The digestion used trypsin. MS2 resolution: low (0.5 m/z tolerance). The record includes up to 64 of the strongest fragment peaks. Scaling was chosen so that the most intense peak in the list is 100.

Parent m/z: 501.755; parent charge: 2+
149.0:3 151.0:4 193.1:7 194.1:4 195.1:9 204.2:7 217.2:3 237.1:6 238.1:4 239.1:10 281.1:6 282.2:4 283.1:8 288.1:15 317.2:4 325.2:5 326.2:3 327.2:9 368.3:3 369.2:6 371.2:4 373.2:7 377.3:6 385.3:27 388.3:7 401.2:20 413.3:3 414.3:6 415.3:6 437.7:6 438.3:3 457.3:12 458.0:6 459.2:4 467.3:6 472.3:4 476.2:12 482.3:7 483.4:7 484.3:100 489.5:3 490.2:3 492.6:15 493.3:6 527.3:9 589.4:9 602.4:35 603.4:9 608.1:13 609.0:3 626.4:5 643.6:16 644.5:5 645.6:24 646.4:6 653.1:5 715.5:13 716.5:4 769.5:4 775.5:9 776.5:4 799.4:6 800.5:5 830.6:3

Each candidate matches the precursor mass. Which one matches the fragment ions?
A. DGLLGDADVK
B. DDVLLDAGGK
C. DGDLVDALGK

Answer: C
In terms of matched b and y ions, the counts are 2 for A, 3 for B and 10 for C.

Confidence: 99%
What each peak is: 602.4 -> y6 | 401.2 -> b4 | 288.1 -> b3 | 492.6 -> prec-H2O^2+ | 715.5 -> y7 | 603.4 -> y6 13C | 204.2 -> y2 | 388.3 -> y4 | 373.2 -> a4 | 482.3 -> b5-H2O | 799.4 -> b8 | 716.5 -> y7 13C | 317.2 -> y3 | 472.3 -> a5 | 830.6 -> y8